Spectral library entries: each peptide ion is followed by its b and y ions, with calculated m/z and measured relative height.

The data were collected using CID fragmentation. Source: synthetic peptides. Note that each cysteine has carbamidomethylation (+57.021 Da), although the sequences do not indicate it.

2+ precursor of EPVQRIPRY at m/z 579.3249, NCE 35
[1028.600,1] = y(8)
[976.569,1] = b(8)
[832.479,1] = y(6)
[820.468,1] = b(7)
[723.415,1] = b(6)
[704.420,1] = y(5)
[610.331,1] = b(5)
[548.319,4] = y(4)
[514.804,100] = y(8)^2
[488.788,17] = b(8)^2
[466.277,1] = y(7)^2
[454.230,1] = b(4)
[435.235,5] = y(3)
[416.743,1] = y(6)^2
[352.714,1] = y(5)^2
[338.182,1] = y(2)
[326.171,1] = b(3)
[227.103,1] = b(2)
[182.081,1] = y(1)

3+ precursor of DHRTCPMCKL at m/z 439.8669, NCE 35
[1058.396,4] = b(8)
[909.399,1] = y(7)
[898.366,9] = b(7)
[808.351,2] = y(6)
[767.325,1] = b(6)
[670.273,14] = b(5)
[648.321,53] = y(5)
[601.783,58] = y(9)^2
[593.749,89] = b(9)^2
[551.268,17] = y(4)
[533.254,100] = y(8)^2
[529.702,71] = b(8)^2
[510.242,4] = b(4)
[455.203,5] = y(7)^2
[449.687,29] = b(7)^2
[420.228,52] = y(3)
[409.194,32] = b(3)
[404.679,39] = y(6)^2
[384.166,20] = b(6)^2
[335.640,58] = b(5)^2
[324.664,33] = y(5)^2
[276.138,4] = y(4)^2
[260.197,11] = y(2)
[255.625,10] = b(4)^2
[253.093,15] = b(2)
[205.101,16] = b(3)^2
[132.102,15] = y(1)
[127.050,2] = b(2)^2

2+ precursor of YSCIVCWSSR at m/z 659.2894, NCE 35
[1154.508,5] = y(9)
[1143.460,2] = b(9)
[1067.476,16] = y(8)
[1056.428,7] = b(8)
[969.396,12] = b(7)
[907.445,32] = y(7)
[794.361,100] = y(6)
[783.316,9] = b(6)
[695.293,90] = y(5)
[623.286,31] = b(5)
[577.758,7] = y(9)^2
[535.262,32] = y(4)
[534.242,50] = y(8)^2
[524.217,21] = b(4)
[454.226,1] = y(7)^2
[411.133,18] = b(3)
[397.684,1] = y(6)^2
[349.183,19] = y(3)
[348.150,1] = y(5)^2
[262.151,7] = y(2)
[251.103,5] = b(2)

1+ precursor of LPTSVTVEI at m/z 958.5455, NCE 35
[845.461,14] = y(8)
[827.451,100] = b(8)
[748.409,2] = y(7)
[698.408,75] = b(7)
[647.361,2] = y(6)
[599.340,31] = b(6)
[560.329,3] = y(5)
[498.292,40] = b(5)
[461.261,1] = y(4)
[399.224,3] = b(4)
[360.213,1] = y(3)
[312.192,3] = b(3)

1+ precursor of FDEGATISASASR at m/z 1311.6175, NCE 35
[1164.549,1] = y(12)
[1137.506,1] = b(12)
[1050.474,6] = b(11)
[1049.522,100] = y(11)
[979.437,1] = b(10)
[920.480,24] = y(10)
[892.405,1] = b(9)
[863.458,1] = y(9)
[821.368,1] = b(8)
[792.421,1] = y(8)
[734.336,1] = b(7)
[691.373,1] = y(7)
[621.251,1] = b(6)
[578.289,1] = y(6)
[520.204,1] = b(5)
[491.257,1] = y(5)
[449.167,1] = b(4)
[420.220,1] = y(4)
[392.145,1] = b(3)

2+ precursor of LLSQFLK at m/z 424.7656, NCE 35
[735.440,6] = y(6)
[702.419,3] = b(6)
[622.356,100] = y(5)
[589.334,1] = b(5)
[535.324,2] = y(4)
[442.266,1] = b(4)
[407.265,2] = y(3)
[368.224,1] = y(6)^2
[314.207,1] = b(3)
[311.682,1] = y(5)^2
[260.197,1] = y(2)
[227.175,27] = b(2)
[147.113,2] = y(1)

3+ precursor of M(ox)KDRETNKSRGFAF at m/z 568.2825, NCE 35
[1156.575,1] = y(10)
[1027.532,1] = y(9)
[1019.494,1] = b(8)
[926.484,2] = y(8)
[891.399,2] = b(7)
[812.441,4] = y(7)
[778.402,5] = y(13)^2
[777.356,2] = b(6)
[769.381,30] = b(13)^2
[733.862,7] = b(12)^2
[714.355,16] = y(12)^2
[684.346,14] = y(6)
[676.308,4] = b(5)
[660.328,1] = b(11)^2
[656.841,7] = y(11)^2
[631.817,4] = b(10)^2
[597.314,1] = y(5)
[578.791,1] = y(10)^2
[553.767,5] = b(9)^2
[547.266,100] = b(4)
[514.270,9] = y(9)^2
[510.251,6] = b(8)^2
[463.746,3] = y(8)^2
[446.203,2] = b(7)^2
[441.213,1] = y(4)
[406.724,2] = y(7)^2
[391.165,3] = b(3)
[389.182,1] = b(6)^2
[384.192,1] = y(3)
[338.658,1] = b(5)^2
[299.161,1] = y(5)^2
[276.138,1] = b(2)
[274.136,1] = b(4)^2
[237.123,2] = y(2)
[196.086,1] = b(3)^2
[166.086,2] = y(1)

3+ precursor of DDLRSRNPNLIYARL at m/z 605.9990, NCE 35
[1073.610,9] = y(9)
[959.567,50] = y(8)
[954.475,2] = b(8)
[862.515,8] = y(7)
[857.422,1] = b(7)
[842.948,19] = b(14)^2
[793.468,10] = y(13)^2
[764.897,38] = b(13)^2
[748.472,37] = y(6)
[743.379,8] = b(6)
[736.926,3] = y(12)^2
[729.378,48] = b(12)^2
[658.875,73] = y(11)^2
[647.847,41] = b(11)^2
[635.388,72] = y(5)
[615.359,15] = y(10)^2
[591.305,20] = b(10)^2
[587.278,16] = b(5)
[537.309,5] = y(9)^2
[522.303,100] = y(4)
[500.246,16] = b(4)
[480.287,15] = y(8)^2
[477.741,6] = b(8)^2
[431.761,1] = y(7)^2
[429.215,53] = b(7)^2
[372.193,22] = b(6)^2
[359.240,12] = y(3)
[344.145,2] = b(3)
[318.197,4] = y(5)^2
[288.203,3] = y(2)
[231.061,2] = b(2)

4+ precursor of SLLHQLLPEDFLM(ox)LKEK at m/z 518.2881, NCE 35
[1406.768,1] = b(12)
[1039.549,1] = y(8)
[1031.588,1] = b(9)
[935.511,1] = y(15)^2
[924.522,1] = y(7)
[897.995,1] = b(15)^2
[810.439,1] = y(13)^2
[805.493,8] = b(7)
[777.454,1] = y(6)
[777.405,1] = b(13)^2
[746.410,1] = y(12)^2
[692.409,14] = b(6)
[689.868,3] = y(11)^2
[664.370,1] = y(5)
[661.704,1] = y(16)^3
[647.346,1] = b(11)^2
[642.013,1] = b(16)^3
[633.326,100] = y(10)^2
[586.315,3] = y(14)^3
[584.800,1] = y(9)^2
[579.325,1] = b(5)
[540.629,1] = y(13)^3
[462.765,2] = y(7)^2
[460.248,2] = y(11)^3
[451.266,1] = b(4)
[422.553,35] = y(10)^3
[403.250,17] = b(7)^2
[390.202,1] = y(9)^3
[389.231,21] = y(6)^2
[347.188,4] = y(8)^3
[346.708,4] = b(6)^2
[332.689,3] = y(5)^2
[314.207,1] = b(3)
[308.846,1] = y(7)^3
[290.166,1] = b(5)^2
[276.155,1] = y(2)
[259.171,1] = y(4)^2
[226.137,1] = b(4)^2
[222.128,1] = y(5)^3
[201.123,3] = b(2)
[173.116,5] = y(4)^3
[147.113,1] = y(1)

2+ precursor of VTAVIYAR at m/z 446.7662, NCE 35
[793.457,7] = y(7)
[718.413,2] = b(7)
[692.409,100] = y(6)
[647.376,4] = b(6)
[621.372,29] = y(5)
[522.303,67] = y(4)
[484.313,20] = b(5)
[409.219,40] = y(3)
[397.232,3] = y(7)^2
[371.229,34] = b(4)
[346.708,6] = y(6)^2
[311.190,1] = y(5)^2
[272.160,9] = b(3)
[261.655,1] = y(4)^2
[246.156,7] = y(2)
[201.123,30] = b(2)
[175.119,2] = y(1)

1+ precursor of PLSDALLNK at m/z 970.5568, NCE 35
[873.504,6] = y(8)
[824.451,36] = b(8)
[760.420,33] = y(7)
[710.408,73] = b(7)
[673.388,12] = y(6)
[597.324,100] = b(6)
[558.361,56] = y(5)
[487.324,19] = y(4)
[484.240,30] = b(5)
[413.203,68] = b(4)
[374.240,12] = y(3)
[298.176,10] = b(3)

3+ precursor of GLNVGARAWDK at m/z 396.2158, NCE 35
[803.416,1] = y(7)
[746.394,1] = y(6)
[739.421,1] = b(8)
[675.357,1] = y(5)
[520.767,1] = b(10)^2
[519.256,1] = y(4)
[512.283,1] = b(6)
[508.767,100] = y(9)^2
[451.746,8] = y(8)^2
[448.219,1] = y(3)
[441.246,1] = b(5)
[402.212,4] = y(7)^2
[384.224,4] = b(4)
[373.701,1] = y(6)^2
[370.214,1] = b(8)^2
[338.182,1] = y(5)^2
[334.696,1] = b(7)^2
[285.156,2] = b(3)
[262.140,1] = y(2)
[260.132,1] = y(4)^2
[171.113,9] = b(2)
[147.113,1] = y(1)